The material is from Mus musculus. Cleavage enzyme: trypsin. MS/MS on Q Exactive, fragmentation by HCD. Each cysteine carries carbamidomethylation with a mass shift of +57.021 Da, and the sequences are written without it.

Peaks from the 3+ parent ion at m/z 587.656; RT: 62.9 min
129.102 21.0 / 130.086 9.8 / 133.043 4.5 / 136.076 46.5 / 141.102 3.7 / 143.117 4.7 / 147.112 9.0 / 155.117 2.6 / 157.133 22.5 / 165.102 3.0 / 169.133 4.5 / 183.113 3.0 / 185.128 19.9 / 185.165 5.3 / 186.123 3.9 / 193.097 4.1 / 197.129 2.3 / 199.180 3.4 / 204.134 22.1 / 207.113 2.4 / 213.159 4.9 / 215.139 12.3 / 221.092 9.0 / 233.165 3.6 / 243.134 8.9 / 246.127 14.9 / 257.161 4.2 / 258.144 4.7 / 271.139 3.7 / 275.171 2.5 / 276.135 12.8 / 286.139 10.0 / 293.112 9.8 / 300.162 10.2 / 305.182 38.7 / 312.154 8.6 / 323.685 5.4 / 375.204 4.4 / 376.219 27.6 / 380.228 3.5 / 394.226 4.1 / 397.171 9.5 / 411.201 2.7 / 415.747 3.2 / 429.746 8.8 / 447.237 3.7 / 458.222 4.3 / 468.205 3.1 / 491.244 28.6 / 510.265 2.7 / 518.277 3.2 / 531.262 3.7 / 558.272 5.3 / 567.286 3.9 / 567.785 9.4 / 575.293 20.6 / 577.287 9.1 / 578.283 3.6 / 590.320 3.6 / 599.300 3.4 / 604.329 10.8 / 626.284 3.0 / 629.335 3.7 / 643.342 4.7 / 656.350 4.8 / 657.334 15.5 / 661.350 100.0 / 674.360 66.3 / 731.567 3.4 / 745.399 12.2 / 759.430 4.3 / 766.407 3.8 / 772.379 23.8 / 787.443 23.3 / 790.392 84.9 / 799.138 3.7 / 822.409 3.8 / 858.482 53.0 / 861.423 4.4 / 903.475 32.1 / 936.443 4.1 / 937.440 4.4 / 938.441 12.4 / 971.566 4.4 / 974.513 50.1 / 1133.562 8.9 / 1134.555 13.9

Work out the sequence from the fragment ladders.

Neutral precursor mass: 1759.946 Da, from m/z 587.656 at charge 3+.

y ladder (C-terminus first), start = water + proton (19.018):
y1 147.112: +128.094 = K
y2 204.134: +57.022 = G
y3 305.182: +101.048 = T
y4 376.219: +71.037 = A
y5 491.244: +115.025 = D
y6 604.329: +113.085 = L/I
y7 661.350: +57.021 = G
y8 790.392: +129.042 = E
y9 903.475: +113.083 = L/I
y10 974.513: +71.038 = A
Step from the last y ion to MH+: 786.44 = a gap, left open

b ions in order from the N-terminus, measured from a proton (1.007):
b2 300.162: +299.155 = tentatively L/I + W, order unknown
b3 447.237: +147.075 = F
b4 575.293: +128.056 = Q
b5 674.360: +99.067 = V
b6 787.443: +113.083 = L/I
b7 858.482: +71.039 = A
b8 971.566: +113.084 = L/I

These singly charged ions give only part of the sequence: <299.155>FQVLALEGLDATGK. Read L as L or I.

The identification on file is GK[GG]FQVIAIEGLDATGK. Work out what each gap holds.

The gap of 299.155 is GK[GG], calculated 299.159.
Its calculated mass is 1759.947 Da, and the precursor gives 1759.946.

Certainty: 0.99
Peak annotations:
* 129.102 = y1-H2O
* 130.086 = y1-NH3
* 147.112 = y1
* 157.133 = int. IA-CO
* 185.128 = int. IA
* 185.165 = int. VI-CO
* 186.123 = y2-H2O
* 204.134 = y2
* 213.159 = int. VI
* 215.139 = int. IE-CO
* 243.134 = int. IE
* 246.127 = y5++
* 276.135 = int. FQ
* 286.139 = int. GLD
* 300.162 = b2
* 305.182 = y3
* 375.204 = int. FQV
* 376.219 = y4
* 394.226 = b6++
* 429.746 = b7++
* 447.237 = b3
* 491.244 = y5
* 558.272 = b4-NH3
* 575.293 = b4
* 604.329 = y6
* 643.342 = y7-H2O
* 656.350 = b5-H2O
* 657.334 = b5-NH3
* 661.350 = y7
* 674.360 = b5
* 772.379 = y8-H2O
* 787.443 = b6
* 790.392 = y8
* 858.482 = b7
* 903.475 = y9
* 971.566 = b8
* 974.513 = y10